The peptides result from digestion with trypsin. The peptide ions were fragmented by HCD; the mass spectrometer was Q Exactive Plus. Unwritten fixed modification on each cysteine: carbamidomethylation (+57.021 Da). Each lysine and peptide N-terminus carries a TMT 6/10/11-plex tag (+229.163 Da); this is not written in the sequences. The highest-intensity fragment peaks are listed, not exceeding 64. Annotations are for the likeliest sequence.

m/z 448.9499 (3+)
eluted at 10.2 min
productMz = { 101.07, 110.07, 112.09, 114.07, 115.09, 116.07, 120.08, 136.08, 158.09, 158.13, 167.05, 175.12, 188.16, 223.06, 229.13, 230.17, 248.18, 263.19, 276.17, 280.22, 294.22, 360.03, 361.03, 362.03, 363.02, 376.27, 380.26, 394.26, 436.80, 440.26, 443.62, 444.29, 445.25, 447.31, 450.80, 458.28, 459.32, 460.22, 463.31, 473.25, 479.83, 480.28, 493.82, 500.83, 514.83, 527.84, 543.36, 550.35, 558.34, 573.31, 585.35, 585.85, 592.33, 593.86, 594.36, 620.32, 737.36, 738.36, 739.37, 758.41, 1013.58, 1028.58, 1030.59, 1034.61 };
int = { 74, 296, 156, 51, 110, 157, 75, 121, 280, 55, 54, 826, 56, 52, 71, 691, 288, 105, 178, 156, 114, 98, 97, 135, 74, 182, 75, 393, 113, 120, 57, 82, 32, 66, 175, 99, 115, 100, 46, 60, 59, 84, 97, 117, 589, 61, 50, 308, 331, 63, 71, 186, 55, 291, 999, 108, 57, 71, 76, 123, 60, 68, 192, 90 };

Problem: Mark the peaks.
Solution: 101.07 [Imm-Q], 112.09 [Imm-R-NH3], 158.09 [y1-NH3+], 175.12 [y1+], 229.13 [y2-NH3+], 230.17 [tag ion], 294.22 [b1++], 394.26 [b3++], 445.25 [y4+], 450.80 [b4++], 514.83 [b5++], 550.35 [b6++], 558.34 [y5+], 758.41 [y7+]

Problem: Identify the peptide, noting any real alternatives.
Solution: KAELQAAR
Estimated probability: 99%
Alternative assignments: -

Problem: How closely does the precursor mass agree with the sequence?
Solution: The expected m/z is 448.9503, making the error -0.9 ppm.

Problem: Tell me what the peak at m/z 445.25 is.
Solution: mz=445.25; ion=y4+; description=the last 4 residues (QAAR), charge 1+

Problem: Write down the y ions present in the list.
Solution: y1, y4, y5 and y7.